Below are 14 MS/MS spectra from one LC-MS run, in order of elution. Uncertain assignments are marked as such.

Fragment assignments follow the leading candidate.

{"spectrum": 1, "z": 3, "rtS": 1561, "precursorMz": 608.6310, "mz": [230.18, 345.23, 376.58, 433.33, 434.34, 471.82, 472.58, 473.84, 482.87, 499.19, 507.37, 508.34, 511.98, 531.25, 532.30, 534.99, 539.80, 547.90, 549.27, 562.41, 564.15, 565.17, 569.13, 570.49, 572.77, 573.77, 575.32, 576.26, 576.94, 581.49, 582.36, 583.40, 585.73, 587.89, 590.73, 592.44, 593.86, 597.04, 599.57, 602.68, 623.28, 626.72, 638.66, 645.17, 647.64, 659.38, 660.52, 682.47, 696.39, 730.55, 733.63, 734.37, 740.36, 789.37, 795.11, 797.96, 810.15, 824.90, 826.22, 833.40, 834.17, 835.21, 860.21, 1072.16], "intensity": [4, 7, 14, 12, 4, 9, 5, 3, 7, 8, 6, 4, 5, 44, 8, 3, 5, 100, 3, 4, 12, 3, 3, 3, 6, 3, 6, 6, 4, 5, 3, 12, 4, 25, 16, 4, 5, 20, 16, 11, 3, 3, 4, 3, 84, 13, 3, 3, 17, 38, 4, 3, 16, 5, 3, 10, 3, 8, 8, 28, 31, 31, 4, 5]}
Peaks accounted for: 433.33 y(2) +GK[TMT6plex], 562.41 y(3) +E, 659.38 y(4) +P, 730.55 y(5) +A, 482.87 y(7)^2 +PD[Cation:Na], 539.80 y(8)^2 +N, 647.64 y(10)^2 +SQ, 740.36 y(12)^2 +AD, 345.23 b(1) +[TMT6plex]-D, 531.25 b(3) +AD, 547.90 b(8)^2, 583.40 b(9)^2 +A, 602.68 prec-18^3, 532.30 b(3) isotope, 660.52 y(4) isotope
Assignment: [TMT6plex]-DADSQNPDAPEGK[TMT6plex] and a sodium ion in place of a proton (+21.982 Da), position not fixed by the fragments
Confidence: 90%
Alternative assignments: none close

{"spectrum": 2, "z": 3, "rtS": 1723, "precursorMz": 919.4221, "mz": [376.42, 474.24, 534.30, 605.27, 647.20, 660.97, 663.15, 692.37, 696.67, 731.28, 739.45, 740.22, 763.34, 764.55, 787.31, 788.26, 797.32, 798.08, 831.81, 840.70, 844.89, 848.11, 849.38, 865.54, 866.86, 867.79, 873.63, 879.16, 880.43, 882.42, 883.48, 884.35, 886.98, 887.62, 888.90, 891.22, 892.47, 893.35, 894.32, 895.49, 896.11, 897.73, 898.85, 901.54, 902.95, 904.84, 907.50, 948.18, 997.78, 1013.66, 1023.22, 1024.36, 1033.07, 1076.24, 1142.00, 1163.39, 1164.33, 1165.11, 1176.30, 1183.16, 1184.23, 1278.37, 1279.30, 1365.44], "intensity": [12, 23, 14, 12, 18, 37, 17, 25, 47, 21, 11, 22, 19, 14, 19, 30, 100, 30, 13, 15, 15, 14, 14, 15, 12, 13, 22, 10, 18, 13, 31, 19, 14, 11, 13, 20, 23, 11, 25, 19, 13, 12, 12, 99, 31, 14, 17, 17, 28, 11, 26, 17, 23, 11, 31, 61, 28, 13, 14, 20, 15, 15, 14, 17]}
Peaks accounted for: 534.30 y(3) +SAK[TMT6plex], 605.27 y(4) +A, 692.37 y(5) +S, 763.34 y(6) +A, 891.22 y(7) +Q, 1163.39 y(10) +SQG, 1278.37 y(11) +N[Deamidated], 1365.44 y(12) +S, 787.31 y(14)^2 +HA, 867.79 y(15)^2 +C[Carbamidomethyl], 1013.66 y(17)^2 +YE, 1142.00 y(20)^2 +AGE, 474.24 b(2) +[TMT6plex]-ED, 731.28 b(5) +AGE, 894.32 b(6) +Y, 1023.22 b(7) +E, 1183.16 b(8) +C[Carbamidomethyl], 660.97 b(9)^2 +H, 696.67 b(10)^2 +A, 797.32 b(12)^2 +SN[Deamidated], 840.70 b(13)^2 +S, 904.84 b(14)^2 +Q, 1033.07 b(17)^2 +GQA, 831.81 b(13)-18^2, 1076.24 b(18)^2 or y(9), 1024.36 b(7) isotope, 1164.33 y(10) isotope, 1184.23 b(8) isotope, 1279.30 y(11) isotope
Assignment: [TMT6plex]-EDAGEYEC[Carbamidomethyl]HASN[Deamidated]SQGQASASAK[TMT6plex]
Confidence: 75%
Alternative assignments: none close

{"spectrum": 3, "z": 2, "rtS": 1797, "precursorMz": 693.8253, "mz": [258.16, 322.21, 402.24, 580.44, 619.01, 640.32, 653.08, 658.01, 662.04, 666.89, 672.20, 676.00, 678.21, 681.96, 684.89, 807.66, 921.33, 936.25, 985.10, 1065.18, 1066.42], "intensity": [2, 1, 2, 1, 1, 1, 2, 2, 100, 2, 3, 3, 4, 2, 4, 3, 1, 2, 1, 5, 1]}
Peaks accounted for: 402.24 b(2) +[TMT6plex]-GD, 678.21 b(4) +LY, 684.89 prec-18^2
Assignment: [TMT6plex]-GDLYEEEM[Oxidation]R
Confidence: 80%
Alternative assignments: none close

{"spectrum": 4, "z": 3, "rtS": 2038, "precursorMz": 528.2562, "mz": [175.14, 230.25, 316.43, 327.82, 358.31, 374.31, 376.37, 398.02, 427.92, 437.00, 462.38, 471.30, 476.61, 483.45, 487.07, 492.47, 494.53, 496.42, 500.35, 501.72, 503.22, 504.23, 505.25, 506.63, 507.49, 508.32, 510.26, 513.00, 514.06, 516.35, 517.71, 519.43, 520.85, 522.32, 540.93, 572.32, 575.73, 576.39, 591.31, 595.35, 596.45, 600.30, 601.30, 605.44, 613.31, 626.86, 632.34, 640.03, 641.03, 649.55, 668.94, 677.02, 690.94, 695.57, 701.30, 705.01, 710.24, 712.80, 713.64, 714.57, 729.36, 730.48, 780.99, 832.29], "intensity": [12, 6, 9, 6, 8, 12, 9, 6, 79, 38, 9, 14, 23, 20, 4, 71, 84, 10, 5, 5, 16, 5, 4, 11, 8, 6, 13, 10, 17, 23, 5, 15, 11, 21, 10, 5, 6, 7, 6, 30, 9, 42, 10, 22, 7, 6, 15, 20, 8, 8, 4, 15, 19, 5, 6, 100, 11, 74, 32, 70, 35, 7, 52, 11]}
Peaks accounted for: 175.14 y(1) +R, 374.31 y(3) +AQ, 503.22 y(4) +E, 632.34 y(5) +E, 427.92 y(7)^2 +AE[Cation:Na], 492.47 y(8)^2 +E, 613.31 y(10)^2 +LE, 358.31 b(1) +[TMT6plex]-Q, 471.30 b(2) +L, 600.30 b(3) +E, 729.36 b(4) +E, 540.93 b(7)^2 +AE[Cation:Na]E, 605.44 b(8)^2 +E, 705.01 b(10)^2 +AQ, 572.32 a(3), 522.32 prec-18^3, 504.23 y(4) isotope, 601.30 b(3) isotope, 730.48 b(4) isotope
Assignment: [TMT6plex]-QLEEAEEEAQR plus a sodium ion in place of a proton (+21.982 Da), site not determined
Confidence: 90%
Alternative assignments: none close

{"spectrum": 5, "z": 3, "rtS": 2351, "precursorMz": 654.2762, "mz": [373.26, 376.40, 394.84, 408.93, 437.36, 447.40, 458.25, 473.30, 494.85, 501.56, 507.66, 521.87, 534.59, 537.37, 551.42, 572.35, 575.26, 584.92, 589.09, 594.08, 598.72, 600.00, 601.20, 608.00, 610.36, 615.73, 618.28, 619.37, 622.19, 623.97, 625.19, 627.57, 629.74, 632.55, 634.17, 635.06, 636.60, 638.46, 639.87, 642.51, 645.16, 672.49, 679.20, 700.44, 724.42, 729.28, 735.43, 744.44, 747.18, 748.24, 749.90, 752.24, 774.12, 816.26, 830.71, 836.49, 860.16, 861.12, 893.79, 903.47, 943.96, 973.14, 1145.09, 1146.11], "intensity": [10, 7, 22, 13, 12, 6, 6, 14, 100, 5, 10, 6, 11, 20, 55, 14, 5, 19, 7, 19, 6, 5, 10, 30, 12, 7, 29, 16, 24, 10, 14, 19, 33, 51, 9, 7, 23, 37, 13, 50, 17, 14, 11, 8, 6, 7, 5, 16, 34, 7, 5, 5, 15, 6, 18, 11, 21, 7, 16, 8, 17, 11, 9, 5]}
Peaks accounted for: 458.25 y(4), 618.28 y(5) +C[Carbamidomethyl], 747.18 y(6) +E, 860.16 y(7) +L, 679.20 b(3) +[TMT6plex]-EC[Carbamidomethyl]C[Carbamidomethyl], 816.26 b(4) +H, 408.93 b(4)^2, 437.36 b(5)^2 +G, 494.85 b(6)^2 +D, 551.42 b(7)^2 +L, 608.00 b(8)^2 +L, 672.49 b(9)^2 +E, 752.24 b(10)^2 +C[Carbamidomethyl], 836.49 b(12)^2 +AD[Dehydrated], 893.79 b(13)^2 +D, 601.20 y(5)-17, 729.28 y(6)-18, 598.72 b(8)-18^2, 748.24 y(6) isotope, 861.12 y(7) isotope
Assignment: [TMT6plex]-EC[Carbamidomethyl]C[Carbamidomethyl]HGDLLEC[Carbamidomethyl]AD[Dehydrated]DR
Confidence: 70%
Alternative assignments: [TMT6plex]-EC[Carbamidomethyl]C[Carbamidomethyl]HGDLLEC[Carbamidomethyl]ADD[Dehydrated]R (prob. 15%)

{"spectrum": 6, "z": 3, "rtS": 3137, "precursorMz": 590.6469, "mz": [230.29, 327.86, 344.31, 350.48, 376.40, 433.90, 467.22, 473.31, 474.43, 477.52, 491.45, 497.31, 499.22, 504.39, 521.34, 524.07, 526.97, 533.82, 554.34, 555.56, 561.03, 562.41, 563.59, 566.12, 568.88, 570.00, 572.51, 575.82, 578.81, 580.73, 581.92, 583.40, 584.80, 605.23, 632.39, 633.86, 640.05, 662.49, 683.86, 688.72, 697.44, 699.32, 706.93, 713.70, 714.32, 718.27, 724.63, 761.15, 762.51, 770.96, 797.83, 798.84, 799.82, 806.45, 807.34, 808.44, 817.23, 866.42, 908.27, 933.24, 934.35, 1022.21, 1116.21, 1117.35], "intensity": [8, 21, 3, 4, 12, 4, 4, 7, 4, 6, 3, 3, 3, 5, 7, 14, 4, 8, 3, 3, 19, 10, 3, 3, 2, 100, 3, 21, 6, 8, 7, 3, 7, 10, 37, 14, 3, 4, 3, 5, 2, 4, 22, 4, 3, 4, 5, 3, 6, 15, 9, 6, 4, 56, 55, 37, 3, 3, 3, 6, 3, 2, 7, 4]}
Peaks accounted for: 376.40 y(1) +K[TMT6plex], 632.39 y(5), 866.42 y(7) +PD[Cation:Na], 433.90 y(7)^2, 526.97 y(9)^2 +VS, 583.40 y(10)^2 +I, 344.31 b(1) +[TMT6plex]-N, 718.27 b(4) +C[Carbamidomethyl]TI, 570.00 b(8)^2, 605.23 b(3) or b(9)^2, 633.86 y(11)^2 or b(10)^2
Assignment: [TMT6plex]-NC[Carbamidomethyl]TIVSPDAGGAK[TMT6plex] plus a sodium ion in place of a proton (+21.982 Da), site not determined
Confidence: 90%
Alternative assignments: none close

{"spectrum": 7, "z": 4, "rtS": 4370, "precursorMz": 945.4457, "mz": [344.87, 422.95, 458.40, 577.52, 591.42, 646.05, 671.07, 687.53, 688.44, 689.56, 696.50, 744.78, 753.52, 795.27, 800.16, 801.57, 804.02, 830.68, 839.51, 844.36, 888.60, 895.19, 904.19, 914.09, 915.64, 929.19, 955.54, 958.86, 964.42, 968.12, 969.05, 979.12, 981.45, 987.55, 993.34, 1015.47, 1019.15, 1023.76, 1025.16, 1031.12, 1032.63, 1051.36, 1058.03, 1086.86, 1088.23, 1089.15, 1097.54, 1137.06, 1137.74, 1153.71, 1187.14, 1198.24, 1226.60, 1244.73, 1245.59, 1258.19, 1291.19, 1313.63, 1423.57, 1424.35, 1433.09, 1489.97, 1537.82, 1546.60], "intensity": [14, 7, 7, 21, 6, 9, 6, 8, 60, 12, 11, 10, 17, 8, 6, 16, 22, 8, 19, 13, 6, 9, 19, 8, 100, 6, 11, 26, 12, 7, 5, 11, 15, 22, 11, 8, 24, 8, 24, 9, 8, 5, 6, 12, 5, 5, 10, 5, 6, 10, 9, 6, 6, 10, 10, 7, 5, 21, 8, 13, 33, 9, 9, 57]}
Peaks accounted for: 591.42 y(3) +SQK[TMT6plex], 688.44 y(4) +P, 344.87 y(4)^2, 801.57 y(5) +L, 888.60 y(6) +S, 1153.71 y(9) +PPA, 577.52 y(9)^2, 696.50 y(11)^2 +TH, 753.52 y(12)^2 +N, 804.02 y(13)^2 +T, 839.51 y(14)^2 +A, 904.19 y(15)^2 +E, 1097.54 y(18)^2 +EEE, 1226.60 y(20)^2 +EE, 1291.19 y(21)^2 +E, 1433.09 y(24)^2 +PGE, 955.54 y(24)^3, 844.36 b(6), 915.64 b(7) +A, 458.40 b(7)^2, 1086.86 b(18)^2, 1137.74 b(19)^2 +T, 1313.63 b(22)^2 +NTH, 1489.97 b(26)^2, 1546.60 b(27)^2 +L, 895.19 y(15)-18^2, 646.05 y(10)^2 or y(16)^3, 689.56 y(4) isotope
Assignment: [TMT6plex]-AEGNN[Deamidated]QAPGEEEEEEEEATNTHPPASLPSQK[TMT6plex]
Confidence: 45%
Alternative assignments: [TMT6plex]-AEGN[Deamidated]NQAPGEEEEEEEEATNTHPPASLPSQK[TMT6plex] (prob. 40%); [TMT6plex]-AEGNNQ[Deamidated]APGEEEEEEEEATNTHPPASLPSQK[TMT6plex] (prob. 10%)

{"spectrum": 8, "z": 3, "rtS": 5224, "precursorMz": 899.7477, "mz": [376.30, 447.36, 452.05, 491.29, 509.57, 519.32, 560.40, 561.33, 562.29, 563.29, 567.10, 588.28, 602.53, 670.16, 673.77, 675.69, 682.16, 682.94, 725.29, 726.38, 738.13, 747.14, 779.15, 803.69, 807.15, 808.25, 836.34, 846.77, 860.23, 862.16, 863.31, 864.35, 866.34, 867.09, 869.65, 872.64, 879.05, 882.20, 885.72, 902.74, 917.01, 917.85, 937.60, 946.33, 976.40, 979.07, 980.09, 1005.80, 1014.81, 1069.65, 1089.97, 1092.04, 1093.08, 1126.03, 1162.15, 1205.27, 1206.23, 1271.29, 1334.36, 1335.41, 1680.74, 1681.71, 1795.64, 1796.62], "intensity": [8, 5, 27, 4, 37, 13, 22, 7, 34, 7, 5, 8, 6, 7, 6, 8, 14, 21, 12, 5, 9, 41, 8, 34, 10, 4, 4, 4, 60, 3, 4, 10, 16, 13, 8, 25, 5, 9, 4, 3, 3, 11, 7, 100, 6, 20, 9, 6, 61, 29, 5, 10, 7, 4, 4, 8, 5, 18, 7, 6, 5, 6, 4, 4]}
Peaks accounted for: 376.30 y(1) +K[TMT6plex], 447.36 y(2) +A, 560.40 y(3) +L, 452.05 y(6)^2 +RAD, 509.57 y(7)^2 +D, 602.53 y(9)^2 +AD, 682.16 y(10)^2 +C[Carbamidomethyl], 747.14 y(11)^2 +E, 803.69 y(12)^2 +L, 860.23 y(13)^2 +L, 917.85 y(14)^2 +D, 946.33 y(15)^2 +G, 1014.81 y(16)^2 +H, 1089.97 y(17)^2 +C[Trioxidation], 519.32 b(2) +[TMT6plex]-EC[Carbamidomethyl], 670.16 b(3) +C[Trioxidation], 807.15 b(4) +H, 864.35 b(5) +G, 979.07 b(6) +D, 1205.27 b(8) +LL, 1334.36 b(9) +E, 1680.74 b(12) +C[Carbamidomethyl]AD, 1795.64 b(13) +D, 976.40 b(14)^2 +R, 1069.65 b(16)^2 +AD, 1126.03 b(17)^2 +L, 491.29 a(2), 836.34 a(5), 561.33 y(3) isotope, 808.25 b(4) isotope, 980.09 b(6) isotope, 1206.23 b(8) isotope, 1335.41 b(9) isotope, 1681.71 b(12) isotope, 1796.62 b(13) isotope
Assignment: [TMT6plex]-EC[Carbamidomethyl]C[Trioxidation]HGDLLEC[Carbamidomethyl]ADDRADLAK[TMT6plex]
Confidence: 90%
Alternative assignments: none close

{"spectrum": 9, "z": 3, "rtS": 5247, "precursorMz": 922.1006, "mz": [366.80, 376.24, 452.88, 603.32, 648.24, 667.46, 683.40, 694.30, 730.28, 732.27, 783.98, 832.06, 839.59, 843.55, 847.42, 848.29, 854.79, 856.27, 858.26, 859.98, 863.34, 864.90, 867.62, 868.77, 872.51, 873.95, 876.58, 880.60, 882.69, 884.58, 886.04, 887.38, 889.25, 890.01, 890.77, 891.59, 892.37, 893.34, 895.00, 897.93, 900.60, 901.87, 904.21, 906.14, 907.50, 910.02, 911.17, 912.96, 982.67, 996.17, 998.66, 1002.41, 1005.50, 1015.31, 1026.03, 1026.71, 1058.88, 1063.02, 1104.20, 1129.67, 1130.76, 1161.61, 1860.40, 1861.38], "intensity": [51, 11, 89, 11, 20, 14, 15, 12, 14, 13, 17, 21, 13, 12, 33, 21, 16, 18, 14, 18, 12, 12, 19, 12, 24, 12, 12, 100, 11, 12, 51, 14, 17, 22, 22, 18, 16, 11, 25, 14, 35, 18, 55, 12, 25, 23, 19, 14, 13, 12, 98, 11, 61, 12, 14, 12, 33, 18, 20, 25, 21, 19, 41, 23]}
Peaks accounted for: 732.27 y(7), 366.80 y(7)^2, 847.42 y(8) +D, 904.21 y(9) +G, 452.88 y(9)^2, 603.32 y(11)^2 +WN[Deamidated], 880.60 y(17)^2, 1058.88 y(20)^2 +LED, 648.24 b(4), 1005.50 b(7) +LED, 1161.61 b(9) +VG, 887.38 y(9)-17, 694.30 y(13)-18^2, 1002.41 y(19)^2 or y(10)-17, 848.29 y(8) isotope
Assignment: [TMT6plex]-SESDLEDVGPTAEWN[Deamidated]GDGSGSLRR
Confidence: 90%
Alternative assignments: none close

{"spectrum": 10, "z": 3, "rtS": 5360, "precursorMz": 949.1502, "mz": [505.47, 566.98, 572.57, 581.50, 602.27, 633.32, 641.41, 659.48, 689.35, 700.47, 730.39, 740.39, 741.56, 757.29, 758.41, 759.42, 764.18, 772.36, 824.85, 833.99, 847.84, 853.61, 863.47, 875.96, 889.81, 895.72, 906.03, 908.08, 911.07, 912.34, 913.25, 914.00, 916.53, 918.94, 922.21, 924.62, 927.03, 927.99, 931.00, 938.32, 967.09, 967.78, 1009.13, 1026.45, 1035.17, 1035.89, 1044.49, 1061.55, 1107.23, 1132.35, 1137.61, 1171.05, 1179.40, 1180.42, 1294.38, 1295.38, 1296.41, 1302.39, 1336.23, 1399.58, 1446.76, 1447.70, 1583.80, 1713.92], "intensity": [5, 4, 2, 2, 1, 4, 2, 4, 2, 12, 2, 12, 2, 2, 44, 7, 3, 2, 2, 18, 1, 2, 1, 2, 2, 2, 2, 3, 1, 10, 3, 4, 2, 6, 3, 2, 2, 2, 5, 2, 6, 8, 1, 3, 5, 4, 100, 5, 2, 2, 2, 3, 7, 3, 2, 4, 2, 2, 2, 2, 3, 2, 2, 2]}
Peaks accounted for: 633.32 y(7), 1132.35 y(12), 566.98 y(12)^2, 1399.58 y(15) +PP[Oxidation]G, 700.47 y(15)^2, 833.99 y(18)^2 +PP[Oxidation]G, 918.94 y(20)^2 +P[Oxidation]G, 1044.49 y(23)^2 +PGP, 659.48 b(4), 758.41 b(5) +V, 912.34 b(7) +PG, 1446.76 b(13), 1713.92 b(16) +PP[Oxidation]G, 906.03 b(17)^2 +P, 1171.05 b(23)^2, 1336.23 b(27)^2, 740.39 b(5)-18, 741.56 b(5)-18 isotope, 759.42 b(5) isotope, 913.25 b(7) isotope, 1447.70 b(13) isotope
Assignment: [TMT6plex]-QTISVPGPP[Oxidation]GPP[Oxidation]GPP[Oxidation]GPP[Oxidation]GTMGASSGVR
Confidence: 55%
Alternative assignments: [TMT6plex]-QTISVPGPP[Oxidation]GPP[Oxidation]GPP[Oxidation]GPPGTM[Oxidation]GASSGVR (prob. 10%)

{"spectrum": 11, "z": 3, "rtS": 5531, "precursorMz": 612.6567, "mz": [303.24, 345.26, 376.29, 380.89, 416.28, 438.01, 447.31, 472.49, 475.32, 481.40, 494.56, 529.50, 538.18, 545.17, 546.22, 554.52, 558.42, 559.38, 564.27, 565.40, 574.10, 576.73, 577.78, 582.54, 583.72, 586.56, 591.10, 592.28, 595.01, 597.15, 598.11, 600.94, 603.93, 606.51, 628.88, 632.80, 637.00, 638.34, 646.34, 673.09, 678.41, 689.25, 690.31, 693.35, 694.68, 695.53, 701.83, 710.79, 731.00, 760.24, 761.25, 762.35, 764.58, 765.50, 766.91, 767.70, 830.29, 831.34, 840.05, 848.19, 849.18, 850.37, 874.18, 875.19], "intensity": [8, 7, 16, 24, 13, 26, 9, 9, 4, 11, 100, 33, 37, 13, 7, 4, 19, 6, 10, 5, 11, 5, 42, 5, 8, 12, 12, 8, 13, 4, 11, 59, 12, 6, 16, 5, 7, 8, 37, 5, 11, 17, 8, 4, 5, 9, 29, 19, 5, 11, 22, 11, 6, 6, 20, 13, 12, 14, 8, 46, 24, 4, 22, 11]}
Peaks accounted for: 303.24 y(2) +QR, 416.28 y(3) +I, 545.17 y(4) +E, 646.34 y(5) +T, 761.25 y(6) +D, 848.19 y(7) +S, 481.40 y(8)^2 +L, 558.42 b(4), 689.25 b(5) +M, 494.56 b(8)^2 +ANL, 766.91 b(13)^2, 538.18 y(9)^2 or b(9)^2, 760.24 b(6) or y(14)^2, 559.38 b(4) isotope, 690.31 b(5) isotope, 762.35 y(6) isotope, 849.18 y(7) isotope
Assignment: [TMT6plex]-SGAIMANLSDTEIQR with an M+1 precursor
Confidence: 99%
Alternative assignments: none close

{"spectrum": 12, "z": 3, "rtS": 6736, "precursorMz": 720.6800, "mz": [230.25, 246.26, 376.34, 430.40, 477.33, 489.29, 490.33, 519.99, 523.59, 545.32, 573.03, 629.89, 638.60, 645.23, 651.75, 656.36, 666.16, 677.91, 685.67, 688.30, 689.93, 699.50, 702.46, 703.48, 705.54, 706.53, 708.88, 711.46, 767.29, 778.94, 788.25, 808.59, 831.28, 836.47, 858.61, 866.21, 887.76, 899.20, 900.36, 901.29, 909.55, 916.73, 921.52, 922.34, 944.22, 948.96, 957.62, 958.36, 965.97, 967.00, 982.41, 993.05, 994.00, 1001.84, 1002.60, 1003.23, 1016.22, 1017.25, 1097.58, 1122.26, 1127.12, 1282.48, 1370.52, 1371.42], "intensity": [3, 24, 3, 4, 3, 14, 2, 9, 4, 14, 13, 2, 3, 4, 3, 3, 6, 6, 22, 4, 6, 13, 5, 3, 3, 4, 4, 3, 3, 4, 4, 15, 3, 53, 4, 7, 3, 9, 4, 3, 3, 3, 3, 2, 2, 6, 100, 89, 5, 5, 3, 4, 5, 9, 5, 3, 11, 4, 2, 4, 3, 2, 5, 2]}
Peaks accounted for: 246.26 y(2) +AR, 489.29 y(4) +QD, 573.03 y(9)^2, 808.59 y(14)^2, 866.21 y(15)^2 +D, 430.40 b(2) +[TMT6plex]-AE, 545.32 b(3) +D, 778.94 b(12)^2, 836.47 b(13)^2 +D, 957.62 b(15)^2 +QD, 699.50 y(6)-18, 490.33 y(4) isotope
Assignment: [TMT6plex]-AEDGSVIDYELIDQDAR plus a sodium ion in place of a proton (+21.982 Da), site not determined
Confidence: 40%
Alternative assignments: none close

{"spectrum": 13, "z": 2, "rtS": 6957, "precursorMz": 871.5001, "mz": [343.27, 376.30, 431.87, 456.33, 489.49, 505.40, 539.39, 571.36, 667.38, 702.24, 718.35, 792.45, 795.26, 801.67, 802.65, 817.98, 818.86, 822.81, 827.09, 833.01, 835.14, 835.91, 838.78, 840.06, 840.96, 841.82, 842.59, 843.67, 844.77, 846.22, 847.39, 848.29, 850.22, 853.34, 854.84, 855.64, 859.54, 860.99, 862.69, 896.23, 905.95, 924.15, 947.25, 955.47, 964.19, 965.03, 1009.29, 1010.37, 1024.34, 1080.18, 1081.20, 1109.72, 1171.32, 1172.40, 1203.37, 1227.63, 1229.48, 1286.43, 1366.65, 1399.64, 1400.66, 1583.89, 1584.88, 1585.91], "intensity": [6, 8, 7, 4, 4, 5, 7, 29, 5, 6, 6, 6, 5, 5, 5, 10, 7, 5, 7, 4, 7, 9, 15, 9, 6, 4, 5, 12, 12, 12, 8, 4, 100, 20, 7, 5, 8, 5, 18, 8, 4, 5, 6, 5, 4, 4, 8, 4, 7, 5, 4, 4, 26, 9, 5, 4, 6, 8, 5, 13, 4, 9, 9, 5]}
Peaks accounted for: 376.30 y(1) +K[TMT6plex], 539.39 y(2) +Y, 667.38 y(3) +Q, 795.26 y(4) +Q, 896.23 y(5) +T, 1024.34 y(6) +Q, 1171.32 y(7) +F, 1286.43 y(8) +D, 1399.64 y(9) +L, 343.27 b(1) +[TMT6plex]-I, 456.33 b(2) +L, 571.36 b(3) +D, 718.35 b(4) +F, 846.22 b(5) +Q, 947.25 b(6) +T, 1203.37 b(8) +QQ, 1366.65 b(9) +Y, 862.69 prec-18^2, 1172.40 y(7) isotope, 1400.66 y(9) isotope
Assignment: [TMT6plex]-ILDFQTQQYK[TMT6plex]
Confidence: 99%
Alternative assignments: none close

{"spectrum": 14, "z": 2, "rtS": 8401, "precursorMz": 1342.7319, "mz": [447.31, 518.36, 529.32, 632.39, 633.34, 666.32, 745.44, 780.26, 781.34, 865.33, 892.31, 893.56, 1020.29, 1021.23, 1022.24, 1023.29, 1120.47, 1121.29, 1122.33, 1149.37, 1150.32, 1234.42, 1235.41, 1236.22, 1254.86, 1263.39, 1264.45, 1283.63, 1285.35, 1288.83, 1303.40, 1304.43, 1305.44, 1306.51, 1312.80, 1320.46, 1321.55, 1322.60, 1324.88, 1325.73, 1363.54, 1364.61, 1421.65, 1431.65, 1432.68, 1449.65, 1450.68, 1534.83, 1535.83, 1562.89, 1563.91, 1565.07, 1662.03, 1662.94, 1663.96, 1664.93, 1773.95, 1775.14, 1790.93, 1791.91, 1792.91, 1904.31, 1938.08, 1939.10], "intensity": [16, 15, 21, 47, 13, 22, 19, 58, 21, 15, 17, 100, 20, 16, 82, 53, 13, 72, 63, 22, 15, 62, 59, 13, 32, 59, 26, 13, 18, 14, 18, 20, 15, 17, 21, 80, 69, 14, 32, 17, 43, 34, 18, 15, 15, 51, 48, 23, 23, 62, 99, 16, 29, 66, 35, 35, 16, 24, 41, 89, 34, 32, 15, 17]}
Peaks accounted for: 447.31 y(2) +AK[TMT6plex], 518.36 y(3) +A, 632.39 y(4) +N, 745.44 y(5) +I, 892.31 y(6) +F, 1020.29 y(7) +Q, 1149.37 y(8) +E, 1263.39 y(9) +N, 1320.46 y(10) +G, 1449.65 y(11) +E, 1562.89 y(12) +L, 1662.03 y(13) +V, 1790.93 y(14) +E, 529.32 b(3) +[TMT6plex]-LGE, 666.32 b(4) +H, 780.26 b(5) +N, 893.56 b(6) +I, 1022.24 b(7) +E, 1121.29 b(8) +V, 1234.42 b(9) +L, 1363.54 b(10) +E, 1534.83 b(12) +GN, 1791.91 b(14) +EQ, 1431.65 y(11)-18, 865.33 a(6), 1773.95 b(14)-18 or y(14)-17, 633.34 y(4) isotope, 781.34 b(5) isotope, 1023.29 b(7) isotope, 1122.33 b(8) isotope, 1150.32 y(8) isotope, 1235.41 b(9) isotope, 1264.45 y(9) isotope, 1321.55 y(10) isotope, 1364.61 b(10) isotope, 1432.68 y(11)-18 isotope, 1450.68 y(11) isotope, 1535.83 b(12) isotope, 1792.91 b(14) isotope
Assignment: [TMT6plex]-LGEHNIEVLEGNEQFINAAK[TMT6plex] with an M+1 precursor
Confidence: 98%
Alternative assignments: none close

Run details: Sample from Homo sapiens. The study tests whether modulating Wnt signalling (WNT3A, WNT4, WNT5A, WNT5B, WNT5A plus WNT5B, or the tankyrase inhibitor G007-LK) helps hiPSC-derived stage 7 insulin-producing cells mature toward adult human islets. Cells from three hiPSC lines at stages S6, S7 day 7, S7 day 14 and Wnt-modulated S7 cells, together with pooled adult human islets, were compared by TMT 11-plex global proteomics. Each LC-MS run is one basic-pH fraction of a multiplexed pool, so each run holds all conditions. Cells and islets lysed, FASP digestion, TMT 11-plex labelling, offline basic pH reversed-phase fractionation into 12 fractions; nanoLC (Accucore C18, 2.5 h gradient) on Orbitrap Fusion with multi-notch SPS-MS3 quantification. The proteins were cleaved with trypsin. The fragmentation method was CID, and the measurements were made on Orbitrap Fusion. Fragment m/z values are accurate only to about 0.5.